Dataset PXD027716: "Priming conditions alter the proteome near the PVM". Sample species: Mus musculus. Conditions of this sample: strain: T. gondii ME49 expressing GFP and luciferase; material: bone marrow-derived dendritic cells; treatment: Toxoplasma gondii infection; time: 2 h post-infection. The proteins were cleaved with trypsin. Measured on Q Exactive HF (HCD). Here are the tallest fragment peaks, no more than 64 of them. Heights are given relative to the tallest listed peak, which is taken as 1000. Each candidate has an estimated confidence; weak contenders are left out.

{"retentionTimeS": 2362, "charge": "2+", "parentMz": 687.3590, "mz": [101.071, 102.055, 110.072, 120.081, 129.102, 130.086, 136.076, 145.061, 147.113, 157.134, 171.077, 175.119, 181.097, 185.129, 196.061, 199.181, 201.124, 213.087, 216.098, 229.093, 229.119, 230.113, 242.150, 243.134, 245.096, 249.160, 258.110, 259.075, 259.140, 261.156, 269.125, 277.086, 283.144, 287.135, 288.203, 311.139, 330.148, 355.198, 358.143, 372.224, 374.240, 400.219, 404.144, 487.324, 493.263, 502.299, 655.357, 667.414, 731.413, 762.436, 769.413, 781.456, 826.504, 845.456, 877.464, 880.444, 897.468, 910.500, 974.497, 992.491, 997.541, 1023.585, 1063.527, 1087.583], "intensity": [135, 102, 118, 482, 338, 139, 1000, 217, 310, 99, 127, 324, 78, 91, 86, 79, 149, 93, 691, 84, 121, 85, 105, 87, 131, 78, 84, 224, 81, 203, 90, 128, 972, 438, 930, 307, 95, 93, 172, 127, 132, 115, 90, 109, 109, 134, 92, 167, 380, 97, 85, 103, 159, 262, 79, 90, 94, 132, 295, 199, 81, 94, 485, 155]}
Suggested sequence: SGAALENPM(+15.99)LLNK, 0.99
Mods: oxidation on M9
Monoisotopic mass: 1372.7021 Da
Precursor error: +1.0 ppm
Assigned peaks: {"immonium E": 102.06, "y1-H2O": 129.10, "y1-NH3": 130.09, "b2": 145.06, "y1": 147.11, "b3": 216.10, "a4": 259.14, "y2": 261.16, "b4-H2O": 269.13, "b4": 287.14, "a5": 372.22, "y3": 374.24, "b5": 400.22, "y4": 487.32, "p-CH4SO++": 655.36, "y6-CH4SO": 667.41, "y6": 731.41, "y7-CH4SO": 781.46, "y7": 845.46, "y8-CH4SO": 910.50, "y8": 974.50, "y9-CH4SO": 1023.59, "y9": 1087.58}